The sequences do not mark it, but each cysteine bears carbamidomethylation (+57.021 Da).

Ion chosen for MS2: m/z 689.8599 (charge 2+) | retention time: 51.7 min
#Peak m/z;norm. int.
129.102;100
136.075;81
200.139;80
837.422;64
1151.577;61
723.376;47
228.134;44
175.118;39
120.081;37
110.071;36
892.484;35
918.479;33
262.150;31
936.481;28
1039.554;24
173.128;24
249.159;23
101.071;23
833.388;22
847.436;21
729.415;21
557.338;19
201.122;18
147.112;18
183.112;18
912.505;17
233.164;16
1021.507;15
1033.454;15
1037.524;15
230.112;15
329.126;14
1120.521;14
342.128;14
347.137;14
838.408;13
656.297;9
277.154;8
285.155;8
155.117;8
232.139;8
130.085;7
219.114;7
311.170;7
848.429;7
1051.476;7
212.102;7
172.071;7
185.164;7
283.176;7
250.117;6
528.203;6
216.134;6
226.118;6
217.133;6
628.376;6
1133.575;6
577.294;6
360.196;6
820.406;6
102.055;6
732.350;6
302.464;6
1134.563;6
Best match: NLGGTVFNSSNIR
Confidence in the match: 0.98
PTMs: none; Formula: C58H95N19O20; Calculated mass: 1377.7001 Da; Intensity explained: 31%; Neutral mass: 1377.705 Da
Annotation: 120.08 imm(F), 175.12 y(1)+, 200.14 a(2)+, 228.13 b(2)+, 285.16 b(3)+, 837.42 y(7)+, 918.48 y(8)-H2O+, 936.48 y(8)+, 1133.58 y(11)-H2O+, 1151.58 y(11)+

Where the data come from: Taxon: Nasonia vitripennis. Cleaved with trypsin. The instrument was Q Exactive HF.